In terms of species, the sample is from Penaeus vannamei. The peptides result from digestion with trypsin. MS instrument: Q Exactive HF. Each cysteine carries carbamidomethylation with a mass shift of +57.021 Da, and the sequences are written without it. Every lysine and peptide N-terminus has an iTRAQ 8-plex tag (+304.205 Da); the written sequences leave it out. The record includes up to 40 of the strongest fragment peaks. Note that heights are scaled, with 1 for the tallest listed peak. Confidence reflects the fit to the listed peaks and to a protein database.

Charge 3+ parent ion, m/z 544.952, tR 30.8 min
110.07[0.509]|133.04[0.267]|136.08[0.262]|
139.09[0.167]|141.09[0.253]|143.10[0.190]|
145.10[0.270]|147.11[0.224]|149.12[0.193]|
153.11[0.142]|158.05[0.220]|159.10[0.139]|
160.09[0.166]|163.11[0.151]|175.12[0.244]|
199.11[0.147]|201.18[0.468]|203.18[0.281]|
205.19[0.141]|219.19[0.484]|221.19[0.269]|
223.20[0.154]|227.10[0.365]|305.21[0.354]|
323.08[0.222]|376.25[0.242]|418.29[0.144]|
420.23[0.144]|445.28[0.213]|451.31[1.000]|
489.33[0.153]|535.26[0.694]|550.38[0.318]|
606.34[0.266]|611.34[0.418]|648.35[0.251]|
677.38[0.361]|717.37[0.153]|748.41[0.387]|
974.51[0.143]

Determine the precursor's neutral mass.
Applying (m/z − 1.00728) × 3 yields 1631.834 Da.

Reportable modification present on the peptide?
No, there is none to report.

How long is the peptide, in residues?
It has 8 residues.

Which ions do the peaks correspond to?
133.04	imm(C(cam))
305.21	whole tag
420.23	b1
451.31	y1
535.26	b2
611.34	y2
648.35	b3

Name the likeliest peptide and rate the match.
DDICTLCK
Reliability: 98%

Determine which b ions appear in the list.
b1, b2 and b3.

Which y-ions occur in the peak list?
y1 and y2.

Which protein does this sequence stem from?
Pulmonary surfactant-associated protein B (C7M84_011290, A0A423UA78), residues 67 to 74 (other genes whose proteins hold it: 1).